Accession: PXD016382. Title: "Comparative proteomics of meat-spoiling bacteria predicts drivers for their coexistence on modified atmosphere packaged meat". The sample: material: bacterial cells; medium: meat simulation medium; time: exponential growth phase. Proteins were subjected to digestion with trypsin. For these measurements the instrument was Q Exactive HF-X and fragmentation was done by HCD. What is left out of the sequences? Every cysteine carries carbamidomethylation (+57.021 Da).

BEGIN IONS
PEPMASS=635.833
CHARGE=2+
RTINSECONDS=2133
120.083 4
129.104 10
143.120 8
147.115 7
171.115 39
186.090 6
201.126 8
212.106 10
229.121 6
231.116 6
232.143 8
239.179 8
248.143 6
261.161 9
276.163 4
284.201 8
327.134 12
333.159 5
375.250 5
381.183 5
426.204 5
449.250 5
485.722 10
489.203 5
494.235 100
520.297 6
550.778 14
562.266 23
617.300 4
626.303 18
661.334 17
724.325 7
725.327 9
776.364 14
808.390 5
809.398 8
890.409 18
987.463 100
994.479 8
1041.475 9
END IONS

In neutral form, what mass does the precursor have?
Applying (m/z − 1.00728) × 2 yields 1269.651 Da.

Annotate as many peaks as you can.
y9^2 494.235 | y9 987.463 | b2 171.115 | y5 562.266 | y8 890.409 | y6 661.334 | y7 776.364 | y10^2 550.778 | internal-PND 327.134 | internal-PN 212.106 | y9-NH3^2 485.722 | a2 143.120 | y2 232.143 | b3 284.201 | internal-PNDV 426.204

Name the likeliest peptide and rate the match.
VAIPNDVSNEGR (confident, 99%)